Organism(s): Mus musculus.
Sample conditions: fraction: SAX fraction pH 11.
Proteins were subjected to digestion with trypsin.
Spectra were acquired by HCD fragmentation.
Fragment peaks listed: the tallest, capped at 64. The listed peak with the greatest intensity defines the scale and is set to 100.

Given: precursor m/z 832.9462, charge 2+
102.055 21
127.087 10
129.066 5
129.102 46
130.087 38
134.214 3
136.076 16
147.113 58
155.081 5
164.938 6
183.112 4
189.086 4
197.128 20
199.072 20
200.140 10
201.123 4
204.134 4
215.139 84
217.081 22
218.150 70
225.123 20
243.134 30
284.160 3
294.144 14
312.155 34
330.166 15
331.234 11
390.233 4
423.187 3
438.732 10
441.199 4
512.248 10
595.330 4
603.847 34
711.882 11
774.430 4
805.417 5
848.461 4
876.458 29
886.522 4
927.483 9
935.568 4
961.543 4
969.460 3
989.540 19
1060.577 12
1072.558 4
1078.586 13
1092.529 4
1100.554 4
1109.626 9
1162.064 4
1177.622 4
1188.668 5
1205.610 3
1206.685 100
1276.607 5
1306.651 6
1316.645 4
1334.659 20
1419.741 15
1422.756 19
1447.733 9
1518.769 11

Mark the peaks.
ion	m/z
a1	102.055
y1-H2O	129.102
y1-NH3	130.087
imm Y	136.076
y1	147.113
int ST	189.086
int SE-H2O	199.072
y2-H2O	200.140
y2-NH3	201.123
a2	215.139
int SE	217.081
y2	218.150
b2-H2O	225.123
b2	243.134
b3-H2O	312.155
b3	330.166
y3	331.234
b4-H2O	441.199
y11-NH3²⁺	595.330
y11²⁺	603.847
y13²⁺	711.882
y8	935.568
b9-H2O	969.460
a10	1072.558
b10	1100.554
y10	1109.626
y11-H2O	1188.668
y11	1206.685
b12-H2O	1316.645
b12	1334.659
a13	1419.741
y13	1422.756
b13	1447.733
b14	1518.769

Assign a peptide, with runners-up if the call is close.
{"ELSEPSSTRIYAIAK": "99%"}

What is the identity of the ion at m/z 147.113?
Ion: y1. m/z: 147.113. Corresponds to the last residue (K), charge 1+.

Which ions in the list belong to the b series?
b2, b3, b10, b12, b13 and b14.

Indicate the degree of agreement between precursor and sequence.
We calculate m/z 832.9463, so the error is -0.2 ppm.

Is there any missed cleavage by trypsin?
1 left uncut: after R9.